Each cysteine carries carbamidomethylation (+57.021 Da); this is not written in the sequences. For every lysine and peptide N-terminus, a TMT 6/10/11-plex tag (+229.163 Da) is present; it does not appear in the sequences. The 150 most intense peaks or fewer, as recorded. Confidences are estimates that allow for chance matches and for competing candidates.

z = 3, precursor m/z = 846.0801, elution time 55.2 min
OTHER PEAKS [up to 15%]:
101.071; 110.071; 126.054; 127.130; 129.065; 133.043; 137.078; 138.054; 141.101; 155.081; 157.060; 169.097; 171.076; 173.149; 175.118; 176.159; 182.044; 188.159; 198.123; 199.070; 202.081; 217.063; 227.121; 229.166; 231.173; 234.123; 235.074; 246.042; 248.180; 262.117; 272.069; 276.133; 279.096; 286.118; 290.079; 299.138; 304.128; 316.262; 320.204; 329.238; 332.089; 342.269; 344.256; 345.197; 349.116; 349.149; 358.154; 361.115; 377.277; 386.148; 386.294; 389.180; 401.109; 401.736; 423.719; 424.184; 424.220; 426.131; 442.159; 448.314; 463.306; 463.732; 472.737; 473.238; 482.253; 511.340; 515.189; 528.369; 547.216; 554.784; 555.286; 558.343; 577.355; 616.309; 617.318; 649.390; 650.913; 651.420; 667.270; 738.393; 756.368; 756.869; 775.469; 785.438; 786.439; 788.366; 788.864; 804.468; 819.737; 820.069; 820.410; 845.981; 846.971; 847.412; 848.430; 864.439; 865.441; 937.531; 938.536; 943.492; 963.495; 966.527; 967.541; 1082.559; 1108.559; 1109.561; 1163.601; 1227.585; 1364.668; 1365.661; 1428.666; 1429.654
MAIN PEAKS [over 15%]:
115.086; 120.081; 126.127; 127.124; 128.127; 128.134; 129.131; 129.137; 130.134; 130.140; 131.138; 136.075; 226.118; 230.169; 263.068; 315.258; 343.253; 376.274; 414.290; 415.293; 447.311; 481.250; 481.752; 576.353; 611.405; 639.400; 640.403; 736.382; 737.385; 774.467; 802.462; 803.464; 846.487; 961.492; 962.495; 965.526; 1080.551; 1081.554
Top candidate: IAPQYYDM(+15.99)SNFPQCEAK
Probability correct: 99%
Calculated monoisotopic mass: 2535.2180 Da
Precursor error: +0.2 ppm
Bonds covered: 15 of 16
Observed mass: 2535.218 Da
Order taken from the database: S9-N10
Assigned peaks:
y1 +K	376.274
y2 +A	447.311
y3 +E	576.353
y4 +C	736.382
y5 +Q	864.439
y6 +P	961.492
y6^2+	481.250
y7 +F	1108.559
y7^2+	554.784
b1 +I	343.253
b2 +A	414.290
b3 +P	511.340
b4 +Q	639.400
b5 +Y	802.462
b6 +Y	965.526
b7 +D	1080.551
b8 +M(+15.99)	1227.585
b10 +SN	1428.666
y3-H2O	558.343
y5-H2O^2+	423.719
y6-NH3^2+	472.737
b5-NH3	785.438
b10-CH4SO	1364.668
a1	315.258
a2	386.294
a4	611.405
a5	774.467
a6	937.531
int. AP-CO	141.101
int. AP	169.097
int. PQ-CO	198.123
int. SN	202.081
int. M(+15.99)S-H2O	217.063
int. PQ	226.118
int. NF-CO	234.123
int. M(+15.99)S	235.074
int. NF	262.117
int. DM(+15.99)	263.068
int. CE-H2O	272.069
int. YD	279.096
int. CE	290.079
int. M(+15.99)SN	349.116
int. SNF	349.149
int. CEA	361.115
int. PQC	386.148
int. PQY	389.180
int. YDM(+15.99)	426.131
int. YYD	442.159
int. PQCE	515.189
int. PQYYD	667.270
imm. Q	101.071
imm. F	120.081
imm. C(cam)	133.043
imm. Y	136.075
tag ion	230.169
reporter ion	126.127
reporter ion	127.124
reporter ion	127.130
reporter ion	128.127
reporter ion	128.134
reporter ion	129.131
reporter ion	129.137
reporter ion	130.134
reporter ion	130.140
reporter ion	131.138
imm. Y iso1	137.078
int. PQ iso1	227.121
tag ion iso1	231.173
a1 iso1	316.262
b1 iso1	344.256
y1 iso1	377.277
b2 iso1	415.293
y5-H2O^2+ iso1	424.220
y2 iso1	448.314
y6-NH3^2+ iso1	473.238
y6^2+ iso1	481.752
y6^2+ iso2	482.253
y7^2+ iso1	555.286
y3 iso1	577.355
b4 iso1	640.403
y4 iso1	737.385
y4 iso2	738.393
a5 iso1	775.469
b5-NH3 iso1	786.439
b5 iso1	803.464
b5 iso2	804.468
y5 iso1	865.441
a6 iso1	938.536
y6 iso1	962.495
y6 iso2	963.495
b6 iso1	966.527
b7 iso1	1081.554
b7 iso2	1082.559
y7 iso1	1109.561
b10-CH4SO iso1	1365.661

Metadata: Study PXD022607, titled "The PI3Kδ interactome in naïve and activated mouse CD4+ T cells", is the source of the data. In terms of species, the sample is from Mus musculus. Experimental condition: material: CD4+ T cell blasts; extract: streptavidin affinity purification; mixed: p110δ-AviTag vs control pull-down, unstimulated vs TCR-stimulated. For digestion, trypsin was used. Mass spectrometer: Q Exactive Plus. Fragmentation method: HCD.